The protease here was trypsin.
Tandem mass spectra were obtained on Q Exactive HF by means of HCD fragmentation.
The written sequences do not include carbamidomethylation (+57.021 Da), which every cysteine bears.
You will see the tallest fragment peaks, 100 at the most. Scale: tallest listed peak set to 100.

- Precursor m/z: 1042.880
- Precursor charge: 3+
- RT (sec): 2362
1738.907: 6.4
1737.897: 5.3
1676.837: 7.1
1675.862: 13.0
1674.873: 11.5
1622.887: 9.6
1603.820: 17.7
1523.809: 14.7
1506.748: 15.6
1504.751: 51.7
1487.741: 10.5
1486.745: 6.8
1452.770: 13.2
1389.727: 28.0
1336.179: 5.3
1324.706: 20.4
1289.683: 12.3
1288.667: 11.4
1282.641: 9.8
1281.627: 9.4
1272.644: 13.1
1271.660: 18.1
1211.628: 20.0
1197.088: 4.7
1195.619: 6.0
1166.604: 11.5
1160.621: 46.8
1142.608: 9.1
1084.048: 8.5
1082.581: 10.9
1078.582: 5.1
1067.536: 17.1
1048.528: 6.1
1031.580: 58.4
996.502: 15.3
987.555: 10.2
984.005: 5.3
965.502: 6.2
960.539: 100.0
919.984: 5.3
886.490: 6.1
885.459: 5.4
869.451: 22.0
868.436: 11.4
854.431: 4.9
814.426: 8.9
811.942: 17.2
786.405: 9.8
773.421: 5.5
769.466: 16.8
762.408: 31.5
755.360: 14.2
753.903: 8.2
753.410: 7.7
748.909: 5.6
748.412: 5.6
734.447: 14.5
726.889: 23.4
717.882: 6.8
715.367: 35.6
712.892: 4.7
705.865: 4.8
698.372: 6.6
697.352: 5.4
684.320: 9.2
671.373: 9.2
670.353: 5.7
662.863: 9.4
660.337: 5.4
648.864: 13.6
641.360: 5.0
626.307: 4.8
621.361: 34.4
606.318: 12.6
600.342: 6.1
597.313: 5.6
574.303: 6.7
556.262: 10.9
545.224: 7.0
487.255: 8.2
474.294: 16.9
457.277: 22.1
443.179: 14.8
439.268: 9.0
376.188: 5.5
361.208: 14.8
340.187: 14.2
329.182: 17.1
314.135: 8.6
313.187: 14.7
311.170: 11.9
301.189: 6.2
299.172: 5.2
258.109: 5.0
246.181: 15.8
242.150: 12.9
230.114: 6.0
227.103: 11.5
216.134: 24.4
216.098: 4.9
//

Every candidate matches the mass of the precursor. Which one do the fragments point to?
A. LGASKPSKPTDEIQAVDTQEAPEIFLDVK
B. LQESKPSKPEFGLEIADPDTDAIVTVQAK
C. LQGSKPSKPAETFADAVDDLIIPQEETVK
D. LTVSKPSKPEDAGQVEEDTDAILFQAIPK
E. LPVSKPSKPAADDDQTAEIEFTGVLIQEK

A, namely LGASKPSKPTDEIQAVDTQEAPEIFLDVK. Matched b and y ions stand at 36 for A, 4 for B, 4 for C, 0 for D and 0 for E.

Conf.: 99%
Interpreted peaks: [(216.098, "int GAS"), (216.134, "int SK"), (227.103, "int PE"), (230.114, "int TQ"), (242.150, "b3"), (246.181, "y2"), (258.109, "int QE"), (299.172, "int QAV"), (301.189, "a4"), (311.170, "b4-H2O"), (313.187, "int SKP"), (314.135, "int PTD"), (329.182, "b4"), (340.187, "int PEI"), (361.208, "y3"), (376.188, "int FLD"), (439.268, "b5-H2O"), (443.179, "int PTDE"), (457.277, "b5"), (474.294, "y4"), (487.255, "int PEIF"), (556.262, "int PTDEI"), (597.313, "b12-H2O^2"), (600.342, "int PEIFL"), (606.318, "b12^2"), (621.361, "y5"), (641.360, "b7"), (662.863, "b13^2"), (684.320, "int PTDEIQ"), (715.367, "int PEIFLD"), (717.882, "b14-H2O^2"), (726.889, "b14^2"), (734.447, "y6"), (753.410, "b15-H2O^2"), (753.903, "b15-NH3^2"), (762.408, "b15^2"), (769.466, "b8"), (811.942, "b16^2"), (869.451, "b17^2"), (919.984, "b18^2"), (960.539, "y8"), (984.005, "b19^2"), (1031.580, "y9"), (1048.528, "b20^2"), (1082.581, "b11"), (1084.048, "b21^2"), (1142.608, "y10-H2O"), (1160.621, "y10"), (1197.088, "b23^2"), (1211.628, "b12"), (1271.660, "y11-NH3"), (1288.667, "y11"), (1324.706, "b13"), (1389.727, "y12"), (1452.770, "b14"), (1486.745, "y13-H2O"), (1487.741, "y13-NH3"), (1504.751, "y13"), (1523.809, "b15"), (1603.820, "y14"), (1622.887, "b16"), (1674.873, "y15"), (1675.862, "y15 M+1"), (1737.897, "b17"), (1738.907, "b17 M+1")]